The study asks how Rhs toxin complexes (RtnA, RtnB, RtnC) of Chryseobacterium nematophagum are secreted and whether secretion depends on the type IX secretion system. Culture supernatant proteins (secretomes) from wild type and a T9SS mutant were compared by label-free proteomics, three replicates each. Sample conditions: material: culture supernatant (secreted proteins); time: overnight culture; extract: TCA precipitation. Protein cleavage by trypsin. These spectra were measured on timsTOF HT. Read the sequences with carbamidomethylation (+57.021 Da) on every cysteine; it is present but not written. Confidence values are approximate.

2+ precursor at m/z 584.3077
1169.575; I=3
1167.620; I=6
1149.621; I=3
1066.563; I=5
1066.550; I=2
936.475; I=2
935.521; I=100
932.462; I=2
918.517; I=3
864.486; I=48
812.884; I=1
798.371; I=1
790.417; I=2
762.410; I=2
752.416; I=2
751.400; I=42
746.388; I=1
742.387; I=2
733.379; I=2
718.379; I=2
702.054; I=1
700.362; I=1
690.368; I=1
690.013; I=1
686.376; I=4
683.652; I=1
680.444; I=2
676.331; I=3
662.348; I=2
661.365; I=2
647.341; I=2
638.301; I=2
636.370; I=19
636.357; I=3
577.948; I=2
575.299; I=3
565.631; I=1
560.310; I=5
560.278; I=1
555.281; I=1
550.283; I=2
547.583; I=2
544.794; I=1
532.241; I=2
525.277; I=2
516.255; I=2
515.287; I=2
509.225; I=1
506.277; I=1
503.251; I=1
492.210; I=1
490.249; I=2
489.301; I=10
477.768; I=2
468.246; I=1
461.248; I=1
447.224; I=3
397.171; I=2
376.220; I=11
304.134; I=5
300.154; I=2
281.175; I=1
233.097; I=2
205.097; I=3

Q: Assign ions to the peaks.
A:
- 376.220: y4
- 489.301: y5
- 636.370: y6
- 751.400: y7
- 864.486: y8
- 935.521: y9
- 1066.563: y10
- 233.097: b2
- 304.134: b3
- 532.241: b5
- 733.379: y7-H2O
- 525.277: y10-NH3++
- 932.462: b9-H2O
- 205.097: a2
- 575.299: prec-H2O++
- 300.154: int(ALD)
- 447.224: int(ALDF)

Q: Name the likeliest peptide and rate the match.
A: {"TMALDFLTGAK": "99%"}